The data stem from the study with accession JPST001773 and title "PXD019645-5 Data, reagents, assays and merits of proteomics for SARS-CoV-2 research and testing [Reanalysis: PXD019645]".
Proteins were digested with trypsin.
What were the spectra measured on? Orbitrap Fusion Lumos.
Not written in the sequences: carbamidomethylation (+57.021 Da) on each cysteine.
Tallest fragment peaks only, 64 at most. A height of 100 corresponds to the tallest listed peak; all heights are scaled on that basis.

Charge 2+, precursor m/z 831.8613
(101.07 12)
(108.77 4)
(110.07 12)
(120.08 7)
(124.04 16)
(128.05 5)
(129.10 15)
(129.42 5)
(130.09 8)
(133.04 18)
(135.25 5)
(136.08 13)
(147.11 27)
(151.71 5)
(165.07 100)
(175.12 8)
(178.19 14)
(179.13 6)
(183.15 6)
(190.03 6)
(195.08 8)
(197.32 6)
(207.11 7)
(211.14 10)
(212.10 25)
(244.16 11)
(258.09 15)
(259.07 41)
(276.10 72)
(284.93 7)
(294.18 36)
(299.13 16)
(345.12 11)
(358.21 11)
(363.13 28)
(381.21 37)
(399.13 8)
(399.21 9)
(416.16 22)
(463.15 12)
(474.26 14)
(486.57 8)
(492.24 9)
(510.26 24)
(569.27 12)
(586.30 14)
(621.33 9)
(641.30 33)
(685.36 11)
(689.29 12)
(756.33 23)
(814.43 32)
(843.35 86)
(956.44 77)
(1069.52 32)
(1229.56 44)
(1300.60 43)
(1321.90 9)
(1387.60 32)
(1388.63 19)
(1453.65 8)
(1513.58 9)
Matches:
1. M(+15.99)QSACLLSDMESFK (confidence 99%)
PTMs: oxidation on M1 | Molecular formula: C68H111N17O25S3 | Calculated mass: 1661.7099 Da | Error: -1.1 ppm | Intensity explained: 64% | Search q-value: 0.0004
Interpreted peaks:
(101.07 12) = imm Q
(108.77 4) = ?
(110.07 12) = ?
(120.08 7) = imm F
(124.04 16) = ?
(128.05 5) = ?
(129.10 15) = y1-H2O
(129.42 5) = ?
(130.09 8) = y1-NH3
(133.04 18) = imm C(cam)
(135.25 5) = ?
(136.08 13) = ?
(147.11 27) = y1
(151.71 5) = ?
(165.07 100) = ?
(175.12 8) = ?
(178.19 14) = ?
(179.13 6) = ?
(183.15 6) = ?
(190.03 6) = ?
(195.08 8) = ?
(197.32 6) = ?
(207.11 7) = ?
(211.14 10) = ?
(212.10 25) = b2-CH4SO
(244.16 11) = ?
(258.09 15) = b2-H2O
(259.07 41) = b2-NH3
(276.10 72) = b2
(284.93 7) = ?
(294.18 36) = y2
(299.13 16) = b3-CH4SO
(345.12 11) = b3-H2O
(358.21 11) = ?
(363.13 28) = b3
(381.21 37) = y3
(399.13 8) = ?
(399.21 9) = ?
(416.16 22) = b4-H2O
(463.15 12) = ?
(474.26 14) = ?
(486.57 8) = ?
(492.24 9) = y4-H2O
(510.26 24) = y4
(569.27 12) = ?
(586.30 14) = ?
(621.33 9) = ?
(641.30 33) = y5
(685.36 11) = ?
(689.29 12) = ?
(756.33 23) = y6
(814.43 32) = ?
(843.35 86) = y7
(956.44 77) = y8
(1069.52 32) = y9
(1229.56 44) = y10
(1300.60 43) = y11
(1321.90 9) = ?
(1387.60 32) = y12
(1388.63 19) = ?
(1453.65 8) = ?
(1513.58 9) = ?